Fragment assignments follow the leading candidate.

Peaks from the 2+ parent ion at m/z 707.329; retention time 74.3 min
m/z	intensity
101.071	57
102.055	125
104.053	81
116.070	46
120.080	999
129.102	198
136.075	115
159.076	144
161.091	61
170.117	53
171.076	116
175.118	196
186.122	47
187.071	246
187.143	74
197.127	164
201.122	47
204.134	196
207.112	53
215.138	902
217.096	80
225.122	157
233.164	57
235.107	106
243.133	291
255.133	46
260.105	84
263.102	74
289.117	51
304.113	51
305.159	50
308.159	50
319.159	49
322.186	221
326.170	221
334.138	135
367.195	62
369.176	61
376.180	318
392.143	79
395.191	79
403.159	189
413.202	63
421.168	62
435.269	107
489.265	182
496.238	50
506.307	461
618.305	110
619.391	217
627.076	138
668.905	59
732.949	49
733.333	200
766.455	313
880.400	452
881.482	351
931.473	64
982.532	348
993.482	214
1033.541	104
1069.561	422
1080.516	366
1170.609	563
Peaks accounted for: 102.06 = E immonium; 120.08 = F immonium; 129.10 = y1-H2O; 159.08 = a2; 186.12 = y2-H2O; 187.07 = b2; 204.13 = y2; 319.16 = y3; 334.14 = b3; 376.18 = y4; 392.14 = internal-FDE; 403.16 = b4-H2O; 421.17 = b4; 489.27 = y5; 618.31 = y6; 733.33 = y7; 880.40 = y8; 993.48 = y9; 1080.52 = y10
First choice: DAFSLFDEIGDGK
Confidence in the match: firm
Mods: none; Molecular formula: C63H92N14O23; Share of listed intensity explained: 38%; Bonds covered: 10 of 12; From protein: Myosin-2 essential light chain-like (LOC116306524, A0A6P8J4P7); Location: 14-26; Specificity: one end was not made by the enzyme

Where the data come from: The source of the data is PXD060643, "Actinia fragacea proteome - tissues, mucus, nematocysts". Sample origin: Actinia fragacea. Sample conditions: extract: SDT buffer protein extract, trypsin digest. The protease used was trypsin. Mass spectrometer used: Q Exactive HF.